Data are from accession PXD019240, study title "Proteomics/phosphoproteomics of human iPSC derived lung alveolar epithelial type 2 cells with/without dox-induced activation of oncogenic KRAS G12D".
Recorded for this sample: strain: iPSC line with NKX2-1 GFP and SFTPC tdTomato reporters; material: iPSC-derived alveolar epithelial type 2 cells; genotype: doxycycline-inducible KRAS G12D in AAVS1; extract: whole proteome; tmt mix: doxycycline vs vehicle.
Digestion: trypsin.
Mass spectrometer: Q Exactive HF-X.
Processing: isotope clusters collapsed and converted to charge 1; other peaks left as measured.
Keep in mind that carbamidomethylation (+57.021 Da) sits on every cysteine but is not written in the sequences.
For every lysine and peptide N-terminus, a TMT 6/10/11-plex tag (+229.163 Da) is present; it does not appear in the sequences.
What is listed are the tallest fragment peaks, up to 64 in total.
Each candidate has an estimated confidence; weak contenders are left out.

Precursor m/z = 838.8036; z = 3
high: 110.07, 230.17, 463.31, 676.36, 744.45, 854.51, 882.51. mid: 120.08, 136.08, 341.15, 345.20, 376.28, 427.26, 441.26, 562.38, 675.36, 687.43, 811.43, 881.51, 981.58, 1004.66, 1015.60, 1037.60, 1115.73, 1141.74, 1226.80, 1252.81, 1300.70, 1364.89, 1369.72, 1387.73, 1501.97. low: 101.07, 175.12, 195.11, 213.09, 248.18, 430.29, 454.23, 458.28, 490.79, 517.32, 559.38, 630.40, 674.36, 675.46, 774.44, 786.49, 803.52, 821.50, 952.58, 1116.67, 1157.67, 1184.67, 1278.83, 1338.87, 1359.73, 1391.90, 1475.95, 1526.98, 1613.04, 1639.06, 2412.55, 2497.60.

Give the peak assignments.
110.07 imm. H
230.17 whole tag
744.45 b6
463.31 y2
1015.60 y7
441.26 b7++
1037.60 b9
562.38 y3
376.28 y1
341.15 int PDQ
881.51 b7
120.08 imm. F
687.43 b5
675.46 y4
430.29 b2
454.23 int LPDQ
517.32 b3
803.52 y5
1184.67 b10
490.79 b8++
101.07 imm. Q
630.40 b4
786.49 y5-NH3

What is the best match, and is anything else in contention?
SLSLGGHVGFDSLPDQLVSK
Confidence in the match: 99%